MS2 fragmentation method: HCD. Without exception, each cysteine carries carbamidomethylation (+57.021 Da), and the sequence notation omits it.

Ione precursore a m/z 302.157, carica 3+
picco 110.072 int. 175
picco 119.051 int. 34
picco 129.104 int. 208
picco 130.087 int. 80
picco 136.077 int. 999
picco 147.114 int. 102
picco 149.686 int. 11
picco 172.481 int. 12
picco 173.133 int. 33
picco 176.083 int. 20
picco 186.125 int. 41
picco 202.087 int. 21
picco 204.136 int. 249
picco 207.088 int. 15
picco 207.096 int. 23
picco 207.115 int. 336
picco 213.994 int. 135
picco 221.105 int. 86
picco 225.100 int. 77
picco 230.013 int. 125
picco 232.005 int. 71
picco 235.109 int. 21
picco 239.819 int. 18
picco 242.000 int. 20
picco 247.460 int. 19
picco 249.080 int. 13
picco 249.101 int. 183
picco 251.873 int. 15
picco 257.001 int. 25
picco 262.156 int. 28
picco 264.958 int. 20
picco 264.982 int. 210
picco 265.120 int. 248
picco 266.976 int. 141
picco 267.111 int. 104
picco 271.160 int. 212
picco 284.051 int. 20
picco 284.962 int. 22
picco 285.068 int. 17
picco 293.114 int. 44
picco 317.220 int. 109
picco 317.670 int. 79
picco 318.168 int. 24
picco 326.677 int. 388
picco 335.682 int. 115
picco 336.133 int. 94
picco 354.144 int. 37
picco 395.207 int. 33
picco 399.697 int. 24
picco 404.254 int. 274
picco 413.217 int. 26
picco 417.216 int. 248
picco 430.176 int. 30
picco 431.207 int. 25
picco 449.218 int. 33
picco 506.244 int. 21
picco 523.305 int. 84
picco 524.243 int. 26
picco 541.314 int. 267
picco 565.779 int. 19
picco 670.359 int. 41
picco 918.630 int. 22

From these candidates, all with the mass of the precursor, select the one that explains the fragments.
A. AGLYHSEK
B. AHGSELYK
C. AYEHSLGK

The answer is C, AYEHSLGK. b and y ion matches: 2 for A, 2 for B and 10 for C.

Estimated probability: 0.99
Marked peaks: 110.072: immonium H; 129.104: y1-H2O; 130.087: y1-NH3; 136.077: immonium Y; 147.114: y1; 186.125: y2-H2O; 204.136: y2; 207.088: internal-HS-H2O; 207.115: a2; 225.100: internal-HS; 235.109: b2; 249.101: internal-EH-H2O; 262.156: y5-H2O²⁺; 265.120: internal-YE-CO; 267.111: internal-EH; 271.160: y5²⁺; 293.114: internal-YE; 317.220: y3; 326.677: y6-H2O²⁺; 335.682: y6²⁺; 336.133: internal-EHS-H2O; 354.144: internal-EHS; 395.207: internal-HSLG; 404.254: y4; 417.216: y7²⁺; 430.176: internal-YEH; 523.305: y5-H2O; 541.314: y5; 670.359: y6